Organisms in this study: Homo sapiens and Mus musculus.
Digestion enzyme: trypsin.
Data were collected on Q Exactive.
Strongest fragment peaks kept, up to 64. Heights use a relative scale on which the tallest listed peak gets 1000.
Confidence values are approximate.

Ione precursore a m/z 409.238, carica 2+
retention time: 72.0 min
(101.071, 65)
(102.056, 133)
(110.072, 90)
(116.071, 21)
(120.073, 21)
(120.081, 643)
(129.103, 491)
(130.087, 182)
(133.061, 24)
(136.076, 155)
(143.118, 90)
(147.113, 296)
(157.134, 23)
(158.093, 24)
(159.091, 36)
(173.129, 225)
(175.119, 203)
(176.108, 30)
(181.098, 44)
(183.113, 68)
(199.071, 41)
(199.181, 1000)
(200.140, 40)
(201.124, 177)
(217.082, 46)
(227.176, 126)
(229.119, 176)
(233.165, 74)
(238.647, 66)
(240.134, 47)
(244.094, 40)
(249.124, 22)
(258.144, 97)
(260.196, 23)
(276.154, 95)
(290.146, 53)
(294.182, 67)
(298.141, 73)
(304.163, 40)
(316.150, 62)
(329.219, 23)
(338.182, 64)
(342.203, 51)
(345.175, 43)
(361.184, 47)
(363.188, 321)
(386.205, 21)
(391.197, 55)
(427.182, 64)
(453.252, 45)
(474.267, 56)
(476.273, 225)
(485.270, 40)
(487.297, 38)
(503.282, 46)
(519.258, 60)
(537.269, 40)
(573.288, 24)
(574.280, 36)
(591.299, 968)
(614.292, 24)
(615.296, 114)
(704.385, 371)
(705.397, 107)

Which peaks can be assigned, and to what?
147.11 [y1], 276.15 [y2], 363.19 [y3], 476.27 [y4], 591.30 [y5], 704.39 [y6], 227.18 [b2], 342.20 [b3], 129.10 [y1-H2O], 130.09 [y1-NH3], 258.14 [y2-H2O], 345.18 [y3-H2O], 573.29 [y5-H2O], 199.18 [a2], 173.13 [int. LS-CO], 183.11 [int. LS-H2O], 199.07 [int. SE-H2O], 201.12 [int. LS], 217.08 [int. SE], 229.12 [int. ID], 298.14 [int. DLS-H2O], 316.15 [int. DLS], 102.06 [E immonium]

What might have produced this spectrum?
1. LIDLSEK: 95%
2. LIDISEK: 5%
The sequence fits with Ile and with Leu.

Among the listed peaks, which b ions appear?
b2 and b3.

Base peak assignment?
You are looking at a2 at m/z 199.181, which corresponds to the first 2 residues (LI), charge 1+, minus CO.

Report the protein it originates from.
Titin (TTN, Q8WZ42, Homo sapiens), residues 28353 to 28359 (not unique: other genes encoding it, 2).

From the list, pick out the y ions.
y1, y2, y3, y4, y5 and y6.